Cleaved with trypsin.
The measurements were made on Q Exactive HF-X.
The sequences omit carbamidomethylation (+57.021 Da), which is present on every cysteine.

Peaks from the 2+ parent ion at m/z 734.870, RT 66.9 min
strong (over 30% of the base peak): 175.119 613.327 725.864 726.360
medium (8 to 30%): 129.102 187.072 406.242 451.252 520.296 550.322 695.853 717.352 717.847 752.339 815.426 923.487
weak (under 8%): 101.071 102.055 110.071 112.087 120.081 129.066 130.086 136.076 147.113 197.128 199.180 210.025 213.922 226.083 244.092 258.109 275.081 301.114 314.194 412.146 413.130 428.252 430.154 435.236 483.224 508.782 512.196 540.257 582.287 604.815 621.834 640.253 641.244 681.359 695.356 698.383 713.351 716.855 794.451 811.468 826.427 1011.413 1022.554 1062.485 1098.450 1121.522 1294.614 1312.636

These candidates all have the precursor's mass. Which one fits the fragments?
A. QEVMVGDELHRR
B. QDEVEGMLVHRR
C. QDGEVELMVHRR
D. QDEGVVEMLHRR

QDGEVELMVHRR, candidate C. Matches (b and y ions) = 3 for A, 6 for B, 10 for C and 6 for D.

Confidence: confident
Fragment annotation:
| m/z | ion |
|---|---|
| 101.071 | a1 |
| 102.055 | immonium E |
| 110.071 | immonium H |
| 112.087 | immonium R-NH3 |
| 175.119 | y1 |
| 187.072 | GE internal |
| 226.083 | b2-H2O |
| 244.092 | b2 |
| 301.114 | b3 |
| 314.194 | y2-NH3 |
| 406.242 | y6²⁺ |
| 412.146 | b4-H2O |
| 413.130 | b4-NH3 |
| 430.154 | b4 |
| 451.252 | y3-NH3 |
| 512.196 | b5-NH3 |
| 520.296 | y8²⁺ |
| 550.322 | y4-NH3 |
| 604.815 | y10-NH3²⁺ |
| 613.327 | y10²⁺ |
| 640.253 | b6-H2O |
| 641.244 | b6-NH3 |
| 681.359 | y5-NH3 |
| 698.383 | y5 |
| 725.864 | precursor-H2O²⁺ |
| 726.360 | precursor-NH3²⁺ |
| 794.451 | y6-NH3 |
| 811.468 | y6 |
| 923.487 | y7-NH3 |
| 1022.554 | y8-NH3 |
| 1294.614 | b11 |